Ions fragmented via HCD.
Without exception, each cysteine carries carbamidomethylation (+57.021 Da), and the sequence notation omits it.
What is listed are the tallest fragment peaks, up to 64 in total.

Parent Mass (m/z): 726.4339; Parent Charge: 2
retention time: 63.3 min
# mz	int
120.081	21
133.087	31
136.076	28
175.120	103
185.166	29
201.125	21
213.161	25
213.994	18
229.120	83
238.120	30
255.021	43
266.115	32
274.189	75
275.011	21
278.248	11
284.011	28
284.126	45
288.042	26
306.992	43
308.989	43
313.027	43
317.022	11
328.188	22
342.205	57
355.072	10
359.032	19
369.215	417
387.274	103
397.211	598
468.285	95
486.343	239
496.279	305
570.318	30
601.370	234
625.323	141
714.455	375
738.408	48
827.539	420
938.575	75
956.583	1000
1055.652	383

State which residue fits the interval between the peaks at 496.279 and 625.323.
Here the gap is 129.044, a match for glutamate (E) with its residue mass of 129.043.

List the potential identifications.
[-17.0265]-QTALVEILDVIVR [almost certain]

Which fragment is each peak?
- 175.120: y1
- 185.166: internal-LV-28
- 201.125: internal-VE-28
- 213.161: internal-LV
- 229.120: internal-VE
- 266.115: b3-18
- 274.189: y2
- 284.126: b3
- 328.188: internal-LDV
- 342.205: internal-LVE
- 369.215: a4
- 387.274: y3
- 397.211: b4
- 468.285: a5
- 486.343: y4
- 496.279: b5
- 601.370: y5
- 625.323: b6
- 714.455: y6
- 738.408: b7
- 827.539: y7
- 938.575: y8-18
- 956.583: y8
- 1055.652: y9